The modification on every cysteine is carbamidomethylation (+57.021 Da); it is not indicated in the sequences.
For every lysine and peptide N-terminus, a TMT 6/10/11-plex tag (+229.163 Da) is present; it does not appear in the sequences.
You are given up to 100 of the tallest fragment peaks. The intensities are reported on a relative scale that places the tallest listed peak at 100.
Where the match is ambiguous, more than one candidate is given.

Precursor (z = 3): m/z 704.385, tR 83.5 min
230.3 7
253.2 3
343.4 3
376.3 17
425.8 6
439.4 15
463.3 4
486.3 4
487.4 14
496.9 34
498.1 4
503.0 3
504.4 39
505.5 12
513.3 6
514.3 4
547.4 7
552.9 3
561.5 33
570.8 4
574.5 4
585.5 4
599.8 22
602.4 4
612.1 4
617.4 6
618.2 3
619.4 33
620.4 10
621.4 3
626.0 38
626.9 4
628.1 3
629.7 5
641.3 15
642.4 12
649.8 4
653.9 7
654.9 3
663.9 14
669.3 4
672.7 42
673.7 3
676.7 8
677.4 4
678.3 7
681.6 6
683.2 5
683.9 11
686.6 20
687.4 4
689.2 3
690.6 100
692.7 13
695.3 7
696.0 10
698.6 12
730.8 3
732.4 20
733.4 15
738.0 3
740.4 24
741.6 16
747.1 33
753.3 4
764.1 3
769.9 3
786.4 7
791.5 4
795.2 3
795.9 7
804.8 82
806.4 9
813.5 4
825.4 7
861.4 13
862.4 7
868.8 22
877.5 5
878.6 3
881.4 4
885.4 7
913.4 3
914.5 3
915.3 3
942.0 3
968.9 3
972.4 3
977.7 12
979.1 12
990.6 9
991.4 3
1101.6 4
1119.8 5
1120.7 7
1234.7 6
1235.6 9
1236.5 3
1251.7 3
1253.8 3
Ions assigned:
  376.3 y(1)+ +K
  504.4 y(2)+ +Q
  619.4 y(3)+ +D
  732.4 y(4)+ +L
  861.4 y(5)+ +E
  990.6 y(6)+ +E
  1234.7 y(8)+ +DE
  686.6 y(9)++ +H
  513.3 b(3)+ +IAV
  641.3 b(4)+ +Q
  740.4 b(5)+ +V
  877.5 b(6)+ +H
  439.4 b(6)++
  496.9 b(7)++ +D
  561.5 b(8)++ +E
  626.0 b(9)++ +E
  690.6 b(10)++ +E
  747.1 b(11)++ +L
  804.8 b(12)++ +D
  868.8 b(13)++ +Q
  486.3 y(2)-H2O+
  698.6 precursor-H2O+++
  505.5 y(2)+ iso1
  620.4 y(3)+ iso1
  862.4 y(5)+ iso1
  878.6 b(6)+ iso1
  991.4 y(6)+ iso1
Possible sequences:
1) IAVQVHDEEELDQK	99%
Modifications: only the fixed ones | Intensity explained: 57% | Cleavages seen: 11 of 13 | Source protein: peptidyl-tRNA hydrolase (PAPYR_108, A0ABQ8UUW1) | Location: 117-130

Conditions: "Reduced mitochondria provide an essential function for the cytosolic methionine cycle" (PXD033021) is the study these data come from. Derived from Paratrimastix pyriformis. Experimental condition: material: cells; tmt channels: differential centrifugation subcellular fractions (LOPIT). The sample was digested using trypsin. Fragmentation was carried out by CID, with Orbitrap Fusion as the instrument. Fragment m/z values are accurate only to about 0.5.